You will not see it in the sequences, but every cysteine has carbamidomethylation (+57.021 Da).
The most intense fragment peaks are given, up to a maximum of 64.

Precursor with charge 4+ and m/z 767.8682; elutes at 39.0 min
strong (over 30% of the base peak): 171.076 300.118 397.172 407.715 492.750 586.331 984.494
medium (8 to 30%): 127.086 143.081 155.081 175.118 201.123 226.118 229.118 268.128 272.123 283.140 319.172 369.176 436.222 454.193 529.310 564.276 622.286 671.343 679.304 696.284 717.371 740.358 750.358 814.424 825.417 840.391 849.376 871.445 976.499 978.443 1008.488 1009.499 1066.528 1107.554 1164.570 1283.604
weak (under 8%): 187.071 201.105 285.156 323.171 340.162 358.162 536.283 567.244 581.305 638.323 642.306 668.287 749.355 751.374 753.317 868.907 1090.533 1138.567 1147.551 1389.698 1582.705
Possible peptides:
#1 GPQGLQGQQGGVGPAGPP(+15.99)GEP(+15.99)GEP(+15.99)GPMGPIGSR	70%
Precursor neutral mass: 3067.444 Da
Fragment annotation:
127.086,a2
143.081,internal P(+15.99)G-CO
155.081,b2
171.076,internal P(+15.99)G
175.118,y1
187.071,internal GE
226.118,internal PQ
268.128,internal GPP(+15.99)
283.140,b3
285.156,y6-NH3^2+
300.118,internal P(+15.99)GE
319.172,y3
323.171,internal PAGP
340.162,b4
397.172,internal PP(+15.99)GE
407.715,y8^2+
436.222,y9^2+
492.750,y10^2+
529.310,y5
564.276,b6-NH3
567.244,internal PP(+15.99)GEP(+15.99)G
581.305,b6
586.331,y6
638.323,b7
642.306,y13^2+
717.371,y7
749.355,b8-NH3
814.424,y8
840.391,y17^2+
868.907,y18^2+
871.445,y9
984.494,y10
1008.488,b11
1009.499,b11 iso1
1090.533,b12-NH3
1107.554,b12
1147.551,b13-NH3
1164.570,b13
1283.604,y13
1389.698,b16
1582.705,y16

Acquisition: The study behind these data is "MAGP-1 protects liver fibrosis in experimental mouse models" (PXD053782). Species sampled: Mus musculus. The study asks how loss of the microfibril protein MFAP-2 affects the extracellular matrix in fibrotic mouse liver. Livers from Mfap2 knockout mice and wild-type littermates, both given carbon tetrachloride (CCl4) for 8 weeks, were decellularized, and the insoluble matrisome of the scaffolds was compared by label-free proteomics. Experimental condition: material: liver extracellular matrix scaffold; genotype: wild type (Mfap2+/+ littermate); treatment: carbon tetrachloride (CCl4) injection; time: 8 weeks of CCl4; extract: decellularized insoluble matrix, in-solution digest. Peptides were generated by digestion with trypsin. Instrument used: LTQ Orbitrap Elite. Fragmentation used: HCD.